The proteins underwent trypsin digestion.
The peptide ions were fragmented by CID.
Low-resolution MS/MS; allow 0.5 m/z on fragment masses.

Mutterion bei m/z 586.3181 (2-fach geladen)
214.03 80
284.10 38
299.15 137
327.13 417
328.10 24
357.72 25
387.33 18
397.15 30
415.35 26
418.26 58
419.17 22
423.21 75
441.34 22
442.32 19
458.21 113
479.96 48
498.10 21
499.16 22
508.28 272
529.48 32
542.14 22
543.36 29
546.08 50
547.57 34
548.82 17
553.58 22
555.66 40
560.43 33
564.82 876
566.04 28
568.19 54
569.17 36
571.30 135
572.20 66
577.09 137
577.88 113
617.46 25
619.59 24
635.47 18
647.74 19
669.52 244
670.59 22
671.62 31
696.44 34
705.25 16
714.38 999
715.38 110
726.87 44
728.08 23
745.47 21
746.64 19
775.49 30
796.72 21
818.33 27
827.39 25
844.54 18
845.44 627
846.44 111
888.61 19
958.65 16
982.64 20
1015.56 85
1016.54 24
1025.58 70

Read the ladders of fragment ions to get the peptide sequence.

At charge 2+, a precursor m/z of 586.3181 gives a neutral mass of 1170.622 Da.

y series, read from the C-terminus, beginning at water plus a proton (19.018):
y2 284.10: +265.08 = a mass that would fit H + K/Q
y3 397.15: +113.05 = L/I
y4 560.43: +163.28 = Y
y5 617.46: +57.03 = G
y6 714.38: +96.92 = P
y7 845.44: +131.06 = M
y9 1015.56: +170.12 = a mass that would fit A + V, or G + L/I
From the last y ion up to MH+: 156.07 = a mass that would fit R, or G + V

b series (read from the N-terminus; start 1.007, a proton):
b2 214.03: +213.02 = a mass that would fit G + R, or N + V
b3 327.13: +113.10 = L/I
b4 458.21: +131.08 = M
b ion 775.49: +317.28 = a mass that would fit M + W
b ion 1025.58: +250.09 = a mass that would fit H + L/I, or S + Y
From the last b ion up to MH+ less water: 128.04 = K/Q

Between the cleavages of b 214.03 and y 1015.56, by the precursor mass: 56.95 = G
Between the cleavages of b 1025.58 and y 284.10, by the precursor mass: 137.04 = H

So far the sequence reads <156.07>GLMPGYLH(K/Q), with masses in place of the unread parts. Each L may be isoleucine.

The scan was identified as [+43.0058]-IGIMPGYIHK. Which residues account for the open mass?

- [+43.0058]-I: calculated 156.090, observed 156.07
The peptide's calculated mass is 1170.622 Da.

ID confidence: strong, 90%
Ions assigned: [(214.03, "b2"), (284.10, "y2"), (299.15, "a3"), (327.13, "b3"), (357.72, "y6++"), (397.15, "y3"), (458.21, "b4"), (508.28, "y9++"), (543.36, "y4-NH3"), (560.43, "y4"), (577.09, "parent-H2O++"), (617.46, "y5"), (714.38, "y6"), (715.38, "y6 13C"), (775.49, "b7"), (845.44, "y7"), (846.44, "y7 13C"), (1015.56, "y9"), (1016.54, "y9 13C"), (1025.58, "b9")]